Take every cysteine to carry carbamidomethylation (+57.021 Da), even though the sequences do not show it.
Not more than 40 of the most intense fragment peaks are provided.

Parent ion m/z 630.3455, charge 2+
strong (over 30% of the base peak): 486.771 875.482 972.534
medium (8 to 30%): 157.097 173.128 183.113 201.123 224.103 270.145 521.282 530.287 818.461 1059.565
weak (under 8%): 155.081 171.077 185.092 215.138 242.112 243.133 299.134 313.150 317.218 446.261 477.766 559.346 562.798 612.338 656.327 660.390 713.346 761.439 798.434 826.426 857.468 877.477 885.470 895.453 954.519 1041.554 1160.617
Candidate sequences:
* VTSPGGTTIEGIK (confidence 99%)
PTMs: none | Formula: C54H94N14O20 | Error: -0.3 ppm | Source protein: Pyrroline-5-carboxylate reductase (proC, O66553) | Residues: 228-240 | Protein's organism: Aquifex aeolicus | Neutral mass: 1258.676 Da | Residues the ladder does not order: G11-K13
Peak identities: PG internal 155.081; SP-CO internal 157.097; a(2)+ 173.128; b(2)-H2O+ 183.113; SP internal 185.092; b(2)+ 201.123; TI internal 215.138; SPG-H2O internal 224.103; SPG internal 242.112; IE internal 243.133; b(3)-H2O+ 270.145; SPGG internal 299.134; PGGT internal 313.150; y(3)+ 317.218; y(4)+ 446.261; y(10)-H2O++ 477.766; y(10)++ 486.771; y(11)-H2O++ 521.282; y(11)++ 530.287; y(5)+ 559.346; y(6)+ 660.390; y(7)+ 761.439; y(8)+ 818.461; y(9)-H2O+ 857.468; y(9)+ 875.482; y(10)-H2O+ 954.519; y(10)+ 972.534; y(11)-H2O+ 1041.554; y(11)+ 1059.565; y(12)+ 1160.617

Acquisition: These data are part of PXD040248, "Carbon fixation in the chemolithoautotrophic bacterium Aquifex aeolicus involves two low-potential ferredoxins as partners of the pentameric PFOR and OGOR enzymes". Sample source (organism): Aquifex aeolicus. The sample: strain: VF5; material: cells; medium: SME mineral medium with thiosulfate under H2/CO2; time: late exponential phase; extract: total protein extract (5% SDS), S-Trap digestion. The digestion used trypsin. Instrument = Q Exactive; fragmentation = HCD.